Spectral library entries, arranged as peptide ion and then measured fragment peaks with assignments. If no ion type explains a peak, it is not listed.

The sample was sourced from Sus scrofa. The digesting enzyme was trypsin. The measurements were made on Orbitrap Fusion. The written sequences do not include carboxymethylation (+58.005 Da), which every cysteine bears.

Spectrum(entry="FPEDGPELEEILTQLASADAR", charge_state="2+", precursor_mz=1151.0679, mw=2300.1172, mz=[175.121,246.159,374.173,489.207,519.259,590.296,703.386,831.441,932.491,1045.579,1077.541,1142.085,1158.665,1287.700,1416.736,1529.850,1755.924,1812.977], intensity=[999,683,292,328,474,457,500,768,900,949,737,495,709,732,917,458,488,331], annotation=["y1","y2","b3","b4","y5","y6","y7","y8","y9","y10","y20++","p-H2O++","y11","y12","y13","y14","y16","y17"])
Estimated probability: 99%

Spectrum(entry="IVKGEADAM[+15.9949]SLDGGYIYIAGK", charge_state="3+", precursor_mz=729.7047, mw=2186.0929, mz=[185.165,201.123,204.134,213.159,275.171,388.256,466.232,500.744,551.320,664.405,713.380,784.420,822.379,827.467,884.487,931.456,941.509,1000.479,1018.490,1056.537,1169.618,1256.651], intensity=[188,97,101,83,232,165,88,149,263,173,102,229,218,105,131,115,568,168,199,999,121,182], annotation=["a2","internal SL","y2","b2","y3","y4","b9++","b10-H2O++","y5","y6","b7","b8","y16-NH3++","y7","y8","b9","y9","b10-H2O","b10","y10","y11","y12"])
Estimated probability: 99%

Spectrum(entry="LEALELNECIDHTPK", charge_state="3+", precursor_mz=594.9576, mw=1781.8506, mz=[147.113,157.134,185.129,215.140,243.135,244.167,314.173,597.306,614.293,669.808,678.813,735.357,770.876,826.396,826.891,871.404,1000.450,1114.494,1227.574,1228.573], intensity=[200,221,175,999,884,202,415,172,190,186,286,251,841,159,203,247,258,261,164,171], annotation=["y1","internal AL-CO","internal AL","a2","b2","y2","b3","y5","y10++","y11-H2O++","y11++","y12++","y13++","y14-H2O++","y14-NH3++","y7","y8","y9","y10","y10 isotope"])
Estimated probability: 99%